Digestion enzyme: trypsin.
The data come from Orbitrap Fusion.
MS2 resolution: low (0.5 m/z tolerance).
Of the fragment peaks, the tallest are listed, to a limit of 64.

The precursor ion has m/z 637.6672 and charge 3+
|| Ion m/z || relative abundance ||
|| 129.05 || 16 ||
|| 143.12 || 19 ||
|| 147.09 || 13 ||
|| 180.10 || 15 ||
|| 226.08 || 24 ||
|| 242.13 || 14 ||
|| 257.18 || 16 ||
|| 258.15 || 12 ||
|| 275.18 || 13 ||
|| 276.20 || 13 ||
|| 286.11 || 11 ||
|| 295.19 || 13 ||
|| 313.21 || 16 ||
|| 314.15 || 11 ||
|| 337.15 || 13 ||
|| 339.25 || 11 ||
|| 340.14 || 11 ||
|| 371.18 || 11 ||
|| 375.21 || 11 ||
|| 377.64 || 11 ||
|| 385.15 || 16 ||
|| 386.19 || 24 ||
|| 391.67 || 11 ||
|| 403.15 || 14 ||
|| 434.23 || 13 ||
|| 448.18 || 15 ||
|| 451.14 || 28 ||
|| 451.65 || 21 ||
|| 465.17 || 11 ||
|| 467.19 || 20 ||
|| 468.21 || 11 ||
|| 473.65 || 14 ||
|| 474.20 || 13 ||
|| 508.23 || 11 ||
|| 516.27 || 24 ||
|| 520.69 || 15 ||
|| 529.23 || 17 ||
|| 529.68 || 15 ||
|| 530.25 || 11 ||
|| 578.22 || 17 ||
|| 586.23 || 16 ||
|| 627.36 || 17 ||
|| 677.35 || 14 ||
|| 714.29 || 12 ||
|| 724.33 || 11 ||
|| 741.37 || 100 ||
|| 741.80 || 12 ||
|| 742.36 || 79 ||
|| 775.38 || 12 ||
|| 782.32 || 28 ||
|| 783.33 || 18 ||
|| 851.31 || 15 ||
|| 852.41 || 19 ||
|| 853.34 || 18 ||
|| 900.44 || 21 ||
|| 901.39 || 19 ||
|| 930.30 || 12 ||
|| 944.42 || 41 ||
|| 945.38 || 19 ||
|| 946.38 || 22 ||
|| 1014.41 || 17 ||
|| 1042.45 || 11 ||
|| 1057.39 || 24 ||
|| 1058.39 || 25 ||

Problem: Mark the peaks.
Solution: 741.37 y6, 516.27 y4, 386.19 y3-NH3, 852.41 y7-NH3, 627.36 y5-NH3, 257.18 y2-H2O, 448.18 b8(2+), 403.15 y3, 275.18 y2, 147.09 y1, 1042.45 b9

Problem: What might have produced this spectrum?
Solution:
* IPTQNHGFFQPQIQQK - 99%

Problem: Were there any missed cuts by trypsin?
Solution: None present.

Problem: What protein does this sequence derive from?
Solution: 3-mercaptopyruvate sulfurtransferase (Tery_0556, Q118S0), residues 141 to 156.